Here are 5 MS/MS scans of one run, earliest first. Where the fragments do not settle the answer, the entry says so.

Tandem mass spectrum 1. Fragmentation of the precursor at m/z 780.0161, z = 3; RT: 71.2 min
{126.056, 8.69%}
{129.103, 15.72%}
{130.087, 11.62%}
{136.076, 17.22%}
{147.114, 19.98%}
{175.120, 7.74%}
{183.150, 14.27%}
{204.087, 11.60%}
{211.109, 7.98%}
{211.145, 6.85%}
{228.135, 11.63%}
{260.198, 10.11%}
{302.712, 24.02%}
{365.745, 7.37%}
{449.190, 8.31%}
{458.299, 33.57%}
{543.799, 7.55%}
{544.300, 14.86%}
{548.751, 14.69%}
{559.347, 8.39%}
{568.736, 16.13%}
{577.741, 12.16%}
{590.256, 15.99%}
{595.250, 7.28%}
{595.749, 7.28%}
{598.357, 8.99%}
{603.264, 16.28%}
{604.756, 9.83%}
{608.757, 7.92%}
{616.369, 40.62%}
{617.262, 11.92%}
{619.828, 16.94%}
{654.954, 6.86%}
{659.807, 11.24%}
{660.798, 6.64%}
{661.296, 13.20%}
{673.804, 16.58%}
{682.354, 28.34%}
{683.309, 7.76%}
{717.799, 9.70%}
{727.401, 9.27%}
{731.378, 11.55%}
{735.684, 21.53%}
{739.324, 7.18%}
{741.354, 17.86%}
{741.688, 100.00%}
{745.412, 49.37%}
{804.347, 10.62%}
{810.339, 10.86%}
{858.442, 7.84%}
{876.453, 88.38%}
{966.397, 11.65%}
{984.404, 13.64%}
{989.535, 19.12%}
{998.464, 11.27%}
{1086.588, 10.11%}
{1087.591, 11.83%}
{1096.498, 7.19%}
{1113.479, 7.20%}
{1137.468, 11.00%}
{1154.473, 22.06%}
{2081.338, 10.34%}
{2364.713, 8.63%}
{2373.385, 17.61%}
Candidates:
1) LNDSDHQSSTS[Phospho]PLMEGTPTIK (80%)
2) LNDSDHQSST[Phospho]SPLMEGTPTIK (15%)
These differ only in where the modification sits.
Annotation (top candidate):
{126.056, 8.69%} (unknown)
{129.103, 15.72%} (y1-18)
{130.087, 11.62%} (y1-17)
{136.076, 17.22%} (unknown)
{147.114, 19.98%} (y1)
{175.120, 7.74%} (unknown)
{183.150, 14.27%} (internal PL-28)
{204.087, 11.60%} (unknown)
{211.109, 7.98%} (b2-17)
{211.145, 6.85%} (internal PL)
{228.135, 11.63%} (b2)
{260.198, 10.11%} (y2)
{302.712, 24.02%} (unknown)
{365.745, 7.37%} (unknown)
{449.190, 8.31%} (b8^2)
{458.299, 33.57%} (y4)
{543.799, 7.55%} (y10^2)
{544.300, 14.86%} (unknown)
{548.751, 14.69%} (unknown)
{559.347, 8.39%} (y5)
{568.736, 16.13%} (unknown)
{577.741, 12.16%} (b11-98^2)
{590.256, 15.99%} (unknown)
{595.250, 7.28%} (unknown)
{595.749, 7.28%} (unknown)
{598.357, 8.99%} (y6-18)
{603.264, 16.28%} (unknown)
{604.756, 9.83%} (unknown)
{608.757, 7.92%} (unknown)
{616.369, 40.62%} (y6)
{617.262, 11.92%} (unknown)
{619.828, 16.94%} (unknown)
{654.954, 6.86%} (unknown)
{659.807, 11.24%} (unknown)
{660.798, 6.64%} (unknown)
{661.296, 13.20%} (unknown)
{673.804, 16.58%} (unknown)
{682.354, 28.34%} (unknown)
{683.309, 7.76%} (unknown)
{717.799, 9.70%} (unknown)
{727.401, 9.27%} (y7-18)
{731.378, 11.55%} (unknown)
{735.684, 21.53%} (unknown)
{739.324, 7.18%} (unknown)
{741.354, 17.86%} (unknown)
{741.688, 100.00%} (unknown)
{745.412, 49.37%} (y7)
{804.347, 10.62%} (unknown)
{810.339, 10.86%} (b7)
{858.442, 7.84%} (y8-18)
{876.453, 88.38%} (y8)
{966.397, 11.65%} (b9-18)
{984.404, 13.64%} (b9)
{989.535, 19.12%} (y9)
{998.464, 11.27%} (unknown)
{1086.588, 10.11%} (y10)
{1087.591, 11.83%} (y10+i)
{1096.498, 7.19%} (unknown)
{1113.479, 7.20%} (unknown)
{1137.468, 11.00%} (unknown)
{1154.473, 22.06%} (b11-98)
{2081.338, 10.34%} (unknown)
{2364.713, 8.63%} (unknown)
{2373.385, 17.61%} (unknown)

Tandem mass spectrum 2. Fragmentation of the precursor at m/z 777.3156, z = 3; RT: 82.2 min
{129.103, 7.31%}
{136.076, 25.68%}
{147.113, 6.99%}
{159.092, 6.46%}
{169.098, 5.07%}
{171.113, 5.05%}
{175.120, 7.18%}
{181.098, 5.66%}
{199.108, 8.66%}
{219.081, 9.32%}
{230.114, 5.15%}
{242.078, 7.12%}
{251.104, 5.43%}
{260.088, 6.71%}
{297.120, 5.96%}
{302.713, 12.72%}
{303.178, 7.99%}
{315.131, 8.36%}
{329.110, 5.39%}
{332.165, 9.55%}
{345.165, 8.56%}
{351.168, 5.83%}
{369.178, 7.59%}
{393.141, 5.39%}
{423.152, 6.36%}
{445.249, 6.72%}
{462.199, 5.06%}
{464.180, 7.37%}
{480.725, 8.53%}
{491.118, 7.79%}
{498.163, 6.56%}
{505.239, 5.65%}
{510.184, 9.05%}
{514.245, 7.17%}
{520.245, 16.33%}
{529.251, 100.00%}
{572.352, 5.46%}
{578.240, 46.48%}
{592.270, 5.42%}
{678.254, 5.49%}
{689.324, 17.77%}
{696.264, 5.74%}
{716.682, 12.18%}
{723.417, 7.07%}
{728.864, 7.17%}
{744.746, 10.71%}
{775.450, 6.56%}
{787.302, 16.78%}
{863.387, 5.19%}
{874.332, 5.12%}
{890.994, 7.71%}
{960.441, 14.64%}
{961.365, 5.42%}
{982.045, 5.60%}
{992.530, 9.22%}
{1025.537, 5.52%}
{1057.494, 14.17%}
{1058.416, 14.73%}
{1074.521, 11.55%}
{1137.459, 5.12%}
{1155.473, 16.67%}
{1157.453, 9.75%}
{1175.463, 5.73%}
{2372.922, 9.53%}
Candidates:
1) GSDYSWSYQTPPSSPSSSSS[Phospho]R (25%)
2) GSDYSWSYQTPPSSPSS[Phospho]SSSR (25%)
3) GSDYSWSYQTPPSSPSSS[Phospho]SSR (25%)
4) GSDYSWSYQTPPSSPSSSS[Phospho]SR (20%)
These differ only in where the modification sits.
Annotation (top candidate):
{129.103, 7.31%} (unknown)
{136.076, 25.68%} (immonium Y)
{147.113, 6.99%} (unknown)
{159.092, 6.46%} (immonium W)
{169.098, 5.07%} (unknown)
{171.113, 5.05%} (internal TP-28)
{175.120, 7.18%} (y1)
{181.098, 5.66%} (internal TP-18)
{199.108, 8.66%} (internal TP)
{219.081, 9.32%} (unknown)
{230.114, 5.15%} (internal QT)
{242.078, 7.12%} (b3-18)
{251.104, 5.43%} (internal YS)
{260.088, 6.71%} (b3)
{297.120, 5.96%} (unknown)
{302.713, 12.72%} (unknown)
{303.178, 7.99%} (unknown)
{315.131, 8.36%} (unknown)
{329.110, 5.39%} (unknown)
{332.165, 9.55%} (unknown)
{345.165, 8.56%} (y7-98^2)
{351.168, 5.83%} (unknown)
{369.178, 7.59%} (internal PPSS)
{393.141, 5.39%} (unknown)
{423.152, 6.36%} (b4)
{445.249, 6.72%} (unknown)
{462.199, 5.06%} (unknown)
{464.180, 7.37%} (unknown)
{480.725, 8.53%} (y10-98^2)
{491.118, 7.79%} (unknown)
{498.163, 6.56%} (unknown)
{505.239, 5.65%} (y5-98)
{510.184, 9.05%} (b5)
{514.245, 7.17%} (unknown)
{520.245, 16.33%} (unknown)
{529.251, 100.00%} (y11-98^2)
{572.352, 5.46%} (unknown)
{578.240, 46.48%} (y11^2)
{592.270, 5.42%} (y6-98)
{678.254, 5.49%} (b6-18)
{689.324, 17.77%} (y7-98)
{696.264, 5.74%} (b6)
{716.682, 12.18%} (unknown)
{723.417, 7.07%} (unknown)
{728.864, 7.17%} (unknown)
{744.746, 10.71%} (unknown)
{775.450, 6.56%} (unknown)
{787.302, 16.78%} (y7)
{863.387, 5.19%} (y9-98)
{874.332, 5.12%} (y8)
{890.994, 7.71%} (unknown)
{960.441, 14.64%} (y10-98)
{961.365, 5.42%} (y9)
{982.045, 5.60%} (unknown)
{992.530, 9.22%} (unknown)
{1025.537, 5.52%} (unknown)
{1057.494, 14.17%} (y11-98)
{1058.416, 14.73%} (y10)
{1074.521, 11.55%} (unknown)
{1137.459, 5.12%} (y11-18)
{1155.473, 16.67%} (y11)
{1157.453, 9.75%} (b10-18)
{1175.463, 5.73%} (b10)
{2372.922, 9.53%} (unknown)

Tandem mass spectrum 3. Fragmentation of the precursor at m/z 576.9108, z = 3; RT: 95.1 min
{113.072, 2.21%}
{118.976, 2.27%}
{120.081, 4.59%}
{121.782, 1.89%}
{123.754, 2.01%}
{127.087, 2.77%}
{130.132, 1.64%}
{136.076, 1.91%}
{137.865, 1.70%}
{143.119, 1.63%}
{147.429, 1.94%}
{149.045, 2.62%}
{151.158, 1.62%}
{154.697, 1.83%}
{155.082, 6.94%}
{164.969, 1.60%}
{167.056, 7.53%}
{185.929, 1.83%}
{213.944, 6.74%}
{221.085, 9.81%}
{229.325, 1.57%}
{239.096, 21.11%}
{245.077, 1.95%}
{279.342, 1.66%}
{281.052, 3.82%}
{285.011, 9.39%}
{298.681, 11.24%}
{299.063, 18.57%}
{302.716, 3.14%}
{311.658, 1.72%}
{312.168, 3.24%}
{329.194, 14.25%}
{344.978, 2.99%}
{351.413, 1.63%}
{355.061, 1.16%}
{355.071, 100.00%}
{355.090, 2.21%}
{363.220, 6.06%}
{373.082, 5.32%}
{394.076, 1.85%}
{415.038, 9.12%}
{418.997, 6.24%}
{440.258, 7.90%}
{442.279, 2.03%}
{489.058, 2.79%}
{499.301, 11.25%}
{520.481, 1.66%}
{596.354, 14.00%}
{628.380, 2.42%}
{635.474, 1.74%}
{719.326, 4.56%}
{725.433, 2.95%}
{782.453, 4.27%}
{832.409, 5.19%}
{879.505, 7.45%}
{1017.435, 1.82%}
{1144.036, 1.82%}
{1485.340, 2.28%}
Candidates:
1) FSIGSDEDDS[Phospho]PGLPGR (60%)
2) FS[Phospho]IGSDEDDSPGLPGR (15%)
3) FSIGS[Phospho]DEDDSPGLPGR (15%)
These differ only in where the modification sits.
Annotation (top candidate):
{113.072, 2.21%} (unknown)
{118.976, 2.27%} (unknown)
{120.081, 4.59%} (immonium F)
{121.782, 1.89%} (unknown)
{123.754, 2.01%} (unknown)
{127.087, 2.77%} (unknown)
{130.132, 1.64%} (unknown)
{136.076, 1.91%} (unknown)
{137.865, 1.70%} (unknown)
{143.119, 1.63%} (unknown)
{147.429, 1.94%} (unknown)
{149.045, 2.62%} (unknown)
{151.158, 1.62%} (unknown)
{154.697, 1.83%} (unknown)
{155.082, 6.94%} (unknown)
{164.969, 1.60%} (unknown)
{167.056, 7.53%} (unknown)
{185.929, 1.83%} (unknown)
{213.944, 6.74%} (unknown)
{221.085, 9.81%} (unknown)
{229.325, 1.57%} (unknown)
{239.096, 21.11%} (unknown)
{245.077, 1.95%} (unknown)
{279.342, 1.66%} (unknown)
{281.052, 3.82%} (unknown)
{285.011, 9.39%} (unknown)
{298.681, 11.24%} (y6^2)
{299.063, 18.57%} (unknown)
{302.716, 3.14%} (unknown)
{311.658, 1.72%} (unknown)
{312.168, 3.24%} (y3-17)
{329.194, 14.25%} (y3)
{344.978, 2.99%} (unknown)
{351.413, 1.63%} (unknown)
{355.061, 1.16%} (unknown)
{355.071, 100.00%} (unknown)
{355.090, 2.21%} (unknown)
{363.220, 6.06%} (unknown)
{373.082, 5.32%} (unknown)
{394.076, 1.85%} (unknown)
{415.038, 9.12%} (unknown)
{418.997, 6.24%} (unknown)
{440.258, 7.90%} (unknown)
{442.279, 2.03%} (y4)
{489.058, 2.79%} (unknown)
{499.301, 11.25%} (y5)
{520.481, 1.66%} (unknown)
{596.354, 14.00%} (y6)
{628.380, 2.42%} (unknown)
{635.474, 1.74%} (unknown)
{719.326, 4.56%} (unknown)
{725.433, 2.95%} (unknown)
{782.453, 4.27%} (unknown)
{832.409, 5.19%} (unknown)
{879.505, 7.45%} (unknown)
{1017.435, 1.82%} (unknown)
{1144.036, 1.82%} (unknown)
{1485.340, 2.28%} (unknown)

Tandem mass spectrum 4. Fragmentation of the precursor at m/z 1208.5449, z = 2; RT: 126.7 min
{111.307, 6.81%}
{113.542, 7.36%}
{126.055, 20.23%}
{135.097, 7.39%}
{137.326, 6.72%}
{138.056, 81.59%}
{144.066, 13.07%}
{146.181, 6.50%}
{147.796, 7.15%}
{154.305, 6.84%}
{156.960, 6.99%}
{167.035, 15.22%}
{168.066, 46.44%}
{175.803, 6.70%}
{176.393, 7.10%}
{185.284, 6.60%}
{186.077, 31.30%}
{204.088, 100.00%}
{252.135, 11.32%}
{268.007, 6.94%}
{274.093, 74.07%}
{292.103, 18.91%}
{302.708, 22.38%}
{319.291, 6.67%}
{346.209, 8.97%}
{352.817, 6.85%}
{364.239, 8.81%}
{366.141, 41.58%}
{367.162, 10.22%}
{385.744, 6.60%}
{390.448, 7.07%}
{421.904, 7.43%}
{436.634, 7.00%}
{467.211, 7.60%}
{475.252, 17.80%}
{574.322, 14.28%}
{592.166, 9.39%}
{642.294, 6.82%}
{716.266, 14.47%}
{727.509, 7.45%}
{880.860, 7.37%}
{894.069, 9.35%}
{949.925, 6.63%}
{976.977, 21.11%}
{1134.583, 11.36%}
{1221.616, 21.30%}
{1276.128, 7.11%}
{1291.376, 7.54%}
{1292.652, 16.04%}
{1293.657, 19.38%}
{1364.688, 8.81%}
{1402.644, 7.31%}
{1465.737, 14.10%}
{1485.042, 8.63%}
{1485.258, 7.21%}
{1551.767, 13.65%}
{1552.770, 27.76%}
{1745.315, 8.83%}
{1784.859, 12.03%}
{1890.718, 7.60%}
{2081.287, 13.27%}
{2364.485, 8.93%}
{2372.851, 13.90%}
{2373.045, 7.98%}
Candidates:
1) [Gln->pyro-Glu]-QTT[Phospho]APATMSTAASGTTMGLVEQAK (75%)
2) [Gln->pyro-Glu]-QT[Phospho]TAPATMSTAASGTTMGLVEQAK (10%)
These differ only in where the modification sits.
Annotation (top candidate):
{111.307, 6.81%} (unknown)
{113.542, 7.36%} (unknown)
{126.055, 20.23%} (unknown)
{135.097, 7.39%} (unknown)
{137.326, 6.72%} (unknown)
{138.056, 81.59%} (unknown)
{144.066, 13.07%} (unknown)
{146.181, 6.50%} (unknown)
{147.796, 7.15%} (unknown)
{154.305, 6.84%} (unknown)
{156.960, 6.99%} (unknown)
{167.035, 15.22%} (unknown)
{168.066, 46.44%} (unknown)
{175.803, 6.70%} (unknown)
{176.393, 7.10%} (unknown)
{185.284, 6.60%} (unknown)
{186.077, 31.30%} (unknown)
{204.088, 100.00%} (unknown)
{252.135, 11.32%} (unknown)
{268.007, 6.94%} (unknown)
{274.093, 74.07%} (unknown)
{292.103, 18.91%} (unknown)
{302.708, 22.38%} (unknown)
{319.291, 6.67%} (unknown)
{346.209, 8.97%} (y3)
{352.817, 6.85%} (unknown)
{364.239, 8.81%} (unknown)
{366.141, 41.58%} (unknown)
{367.162, 10.22%} (b4-98)
{385.744, 6.60%} (unknown)
{390.448, 7.07%} (unknown)
{421.904, 7.43%} (unknown)
{436.634, 7.00%} (unknown)
{467.211, 7.60%} (unknown)
{475.252, 17.80%} (y4)
{574.322, 14.28%} (y5)
{592.166, 9.39%} (unknown)
{642.294, 6.82%} (unknown)
{716.266, 14.47%} (b7-18)
{727.509, 7.45%} (unknown)
{880.860, 7.37%} (unknown)
{894.069, 9.35%} (unknown)
{949.925, 6.63%} (unknown)
{976.977, 21.11%} (unknown)
{1134.583, 11.36%} (y11)
{1221.616, 21.30%} (y12)
{1276.128, 7.11%} (unknown)
{1291.376, 7.54%} (unknown)
{1292.652, 16.04%} (y13)
{1293.657, 19.38%} (y13+i)
{1364.688, 8.81%} (unknown)
{1402.644, 7.31%} (unknown)
{1465.737, 14.10%} (unknown)
{1485.042, 8.63%} (unknown)
{1485.258, 7.21%} (unknown)
{1551.767, 13.65%} (y16)
{1552.770, 27.76%} (unknown)
{1745.315, 8.83%} (unknown)
{1784.859, 12.03%} (unknown)
{1890.718, 7.60%} (unknown)
{2081.287, 13.27%} (unknown)
{2364.485, 8.93%} (unknown)
{2372.851, 13.90%} (unknown)
{2373.045, 7.98%} (unknown)

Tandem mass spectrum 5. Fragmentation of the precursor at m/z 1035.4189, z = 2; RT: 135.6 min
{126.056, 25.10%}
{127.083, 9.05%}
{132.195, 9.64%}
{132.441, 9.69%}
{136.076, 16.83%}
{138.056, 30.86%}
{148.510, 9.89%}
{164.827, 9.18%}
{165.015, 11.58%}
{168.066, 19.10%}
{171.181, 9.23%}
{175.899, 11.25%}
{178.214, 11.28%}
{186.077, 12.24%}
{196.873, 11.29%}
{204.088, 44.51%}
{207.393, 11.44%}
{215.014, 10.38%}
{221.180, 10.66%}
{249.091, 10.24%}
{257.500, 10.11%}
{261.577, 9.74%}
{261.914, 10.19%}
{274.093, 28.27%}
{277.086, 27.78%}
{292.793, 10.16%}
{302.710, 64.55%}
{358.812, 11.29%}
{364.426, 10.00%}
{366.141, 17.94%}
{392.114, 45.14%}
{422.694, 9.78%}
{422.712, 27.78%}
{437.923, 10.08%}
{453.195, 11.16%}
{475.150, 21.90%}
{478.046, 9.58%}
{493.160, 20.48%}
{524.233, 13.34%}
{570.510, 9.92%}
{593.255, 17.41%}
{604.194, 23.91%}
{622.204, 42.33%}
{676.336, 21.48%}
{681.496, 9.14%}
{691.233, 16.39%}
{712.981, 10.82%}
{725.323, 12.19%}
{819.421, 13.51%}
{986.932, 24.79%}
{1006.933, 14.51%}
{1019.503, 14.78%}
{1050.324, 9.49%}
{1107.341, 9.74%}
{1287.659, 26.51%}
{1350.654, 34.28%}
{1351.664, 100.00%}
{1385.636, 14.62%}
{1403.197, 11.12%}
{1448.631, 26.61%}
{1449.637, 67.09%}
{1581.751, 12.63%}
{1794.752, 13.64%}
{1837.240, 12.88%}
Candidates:
1) M[Oxidation]EDTEPFSAELLS[Phospho]AMM[Oxidation]R (50%)
2) M[Oxidation]EDTEPFSAELLS[Phospho]AM[Oxidation]MR (45%)
These differ only in where the modification sits.
Annotation (top candidate):
{126.056, 25.10%} (unknown)
{127.083, 9.05%} (unknown)
{132.195, 9.64%} (unknown)
{132.441, 9.69%} (unknown)
{136.076, 16.83%} (unknown)
{138.056, 30.86%} (unknown)
{148.510, 9.89%} (unknown)
{164.827, 9.18%} (unknown)
{165.015, 11.58%} (unknown)
{168.066, 19.10%} (unknown)
{171.181, 9.23%} (unknown)
{175.899, 11.25%} (unknown)
{178.214, 11.28%} (unknown)
{186.077, 12.24%} (unknown)
{196.873, 11.29%} (unknown)
{204.088, 44.51%} (unknown)
{207.393, 11.44%} (unknown)
{215.014, 10.38%} (unknown)
{221.180, 10.66%} (unknown)
{249.091, 10.24%} (a2)
{257.500, 10.11%} (unknown)
{261.577, 9.74%} (unknown)
{261.914, 10.19%} (unknown)
{274.093, 28.27%} (unknown)
{277.086, 27.78%} (b2)
{292.793, 10.16%} (unknown)
{302.710, 64.55%} (unknown)
{358.812, 11.29%} (unknown)
{364.426, 10.00%} (unknown)
{366.141, 17.94%} (unknown)
{392.114, 45.14%} (b3)
{422.694, 9.78%} (unknown)
{422.712, 27.78%} (unknown)
{437.923, 10.08%} (unknown)
{453.195, 11.16%} (y3)
{475.150, 21.90%} (b4-18)
{478.046, 9.58%} (unknown)
{493.160, 20.48%} (b4)
{524.233, 13.34%} (y4)
{570.510, 9.92%} (unknown)
{593.255, 17.41%} (y5-98)
{604.194, 23.91%} (b5-18)
{622.204, 42.33%} (b5)
{676.336, 21.48%} (unknown)
{681.496, 9.14%} (unknown)
{691.233, 16.39%} (y5)
{712.981, 10.82%} (unknown)
{725.323, 12.19%} (unknown)
{819.421, 13.51%} (y7-98)
{986.932, 24.79%} (unknown)
{1006.933, 14.51%} (unknown)
{1019.503, 14.78%} (y9-98)
{1050.324, 9.49%} (unknown)
{1107.341, 9.74%} (unknown)
{1287.659, 26.51%} (unknown)
{1350.654, 34.28%} (y12-98)
{1351.664, 100.00%} (unknown)
{1385.636, 14.62%} (unknown)
{1403.197, 11.12%} (unknown)
{1448.631, 26.61%} (y12)
{1449.637, 67.09%} (unknown)
{1581.751, 12.63%} (unknown)
{1794.752, 13.64%} (unknown)
{1837.240, 12.88%} (unknown)

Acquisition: The analysed material came from Homo sapiens. Sample conditions: material: brain tissue, perirhinal cortex; clinical group: Alzheimer's disease (Braak stage III-IV); extract: Fe(III)-IMAC phosphopeptide enrichment. Protease used: trypsin. Fragment spectra were generated by HCD and measured on Q Exactive HF.